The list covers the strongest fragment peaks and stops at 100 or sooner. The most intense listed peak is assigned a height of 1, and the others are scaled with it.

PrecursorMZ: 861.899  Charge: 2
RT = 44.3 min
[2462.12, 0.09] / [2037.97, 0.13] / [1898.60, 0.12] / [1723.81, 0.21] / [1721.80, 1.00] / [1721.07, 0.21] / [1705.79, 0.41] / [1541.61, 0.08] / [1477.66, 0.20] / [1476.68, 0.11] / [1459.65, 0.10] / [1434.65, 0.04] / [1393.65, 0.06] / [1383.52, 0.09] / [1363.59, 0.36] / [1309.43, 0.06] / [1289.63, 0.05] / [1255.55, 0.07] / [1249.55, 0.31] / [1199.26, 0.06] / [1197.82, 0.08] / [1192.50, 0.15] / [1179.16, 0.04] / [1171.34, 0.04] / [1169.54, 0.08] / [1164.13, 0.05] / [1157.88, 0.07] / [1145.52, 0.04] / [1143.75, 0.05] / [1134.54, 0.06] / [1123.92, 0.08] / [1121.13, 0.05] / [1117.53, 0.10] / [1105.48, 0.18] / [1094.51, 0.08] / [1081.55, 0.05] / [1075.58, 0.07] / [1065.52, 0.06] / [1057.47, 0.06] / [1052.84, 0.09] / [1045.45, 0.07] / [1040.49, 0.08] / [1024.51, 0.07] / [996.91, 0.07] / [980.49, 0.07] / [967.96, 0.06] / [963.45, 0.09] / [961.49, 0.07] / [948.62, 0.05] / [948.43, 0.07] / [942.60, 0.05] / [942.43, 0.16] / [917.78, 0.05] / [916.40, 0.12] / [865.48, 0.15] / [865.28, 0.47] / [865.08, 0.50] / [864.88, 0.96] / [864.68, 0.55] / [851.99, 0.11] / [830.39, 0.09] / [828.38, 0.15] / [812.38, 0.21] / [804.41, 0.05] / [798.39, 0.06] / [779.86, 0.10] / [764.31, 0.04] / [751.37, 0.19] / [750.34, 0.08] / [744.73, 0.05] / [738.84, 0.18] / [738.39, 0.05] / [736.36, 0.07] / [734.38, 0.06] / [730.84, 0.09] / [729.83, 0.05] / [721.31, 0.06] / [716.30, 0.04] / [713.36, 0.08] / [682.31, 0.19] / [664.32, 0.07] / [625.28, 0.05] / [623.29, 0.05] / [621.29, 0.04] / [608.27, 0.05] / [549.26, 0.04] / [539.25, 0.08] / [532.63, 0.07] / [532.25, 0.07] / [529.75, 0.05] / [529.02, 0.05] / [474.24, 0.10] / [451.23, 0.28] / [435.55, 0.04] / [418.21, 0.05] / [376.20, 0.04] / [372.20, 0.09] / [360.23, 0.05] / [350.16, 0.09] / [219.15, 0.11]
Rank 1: VFLNGSYNDYVREF
Estimated confidence: 0.99
Formula: C80H111N19O24
Bonds covered: 10 of 13
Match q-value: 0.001
From protein: YTH domain-containing protein 1 (YTHDC1, Q96MU7)
Protein positions: 583-596
Taxon: Homo sapiens
Neutral mass: 1721.783 Da
Residues whose order the peaks leave open: Y10-V11, R12-F14
Fragment matches: 219.15 -> a2; 360.23 -> b3; 451.23 -> y3; 625.28 -> y10 2+; 682.31 -> y11 2+; 713.36 -> y5; 729.83 -> y12-H2O 2+; 738.84 -> y12 2+; 812.38 -> y13 2+; 828.38 -> y6; 942.43 -> y7; 1105.48 -> y8; 1192.50 -> y9; 1249.55 -> y10; 1255.55 -> b11-NH3; 1363.59 -> y11; 1459.65 -> y12-NH3; 1476.68 -> y12

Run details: The sample analysed here came from Homo sapiens. Conditions of this sample: material: pleural effusion cells; clinical group: epithelioid malignant pleural mesothelioma; extract: HLA class I peptides (W6/32 immunoprecipitation). Protease treatment was omitted before the peptides were measured. The instrument in this experiment was Bruker Daltonics timsTOF series.